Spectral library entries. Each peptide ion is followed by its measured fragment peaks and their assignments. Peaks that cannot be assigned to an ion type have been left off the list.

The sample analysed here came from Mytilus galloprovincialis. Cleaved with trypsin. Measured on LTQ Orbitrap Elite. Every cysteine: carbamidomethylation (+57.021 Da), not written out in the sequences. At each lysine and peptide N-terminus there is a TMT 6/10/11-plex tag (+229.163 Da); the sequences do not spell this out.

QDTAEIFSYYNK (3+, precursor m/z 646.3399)
102.055=7 "imm. E"
120.080=34 "imm. F"
136.075=37 "imm. Y"
173.092=3 "int. TA"
230.169=18 "cleaved tag"
358.228=4 "b1"
376.275=13 "y1"
490.318=24 "y2"
556.292=4 "b3-H2O"
574.302=8 "b3"
653.381=36 "y3"
746.388=17 "a5"
774.381=100 "b5"
816.438=6 "y4"
859.467=4 "a6"
887.468=29 "b6"
903.477=7 "y5"
1103.555=4 "b8-H2O"
Reliability: confident, 99%

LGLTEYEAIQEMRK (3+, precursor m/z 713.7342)
102.055=12 "imm. E"
136.076=33 "imm. Y"
230.171=100 "cleaved tag"
293.114=10 "int. EY"
315.259=18 "a1"
343.255=18 "b1"
376.277=20 "y1"
400.277=13 "b2"
513.361=16 "b3"
614.409=13 "b4"
743.452=57 "b5"
775.434=20 "y4-NH3"
903.493=23 "y5-NH3"
906.520=22 "b6"
920.522=12 "y5"
1035.557=26 "b7"
1087.615=15 "y7-NH3"
1104.636=29 "y7"
1106.594=45 "b8"
1233.682=16 "y8"
1396.739=20 "y9"
1525.779=14 "y10"
1626.824=35 "y11"
Reliability: confident, 99%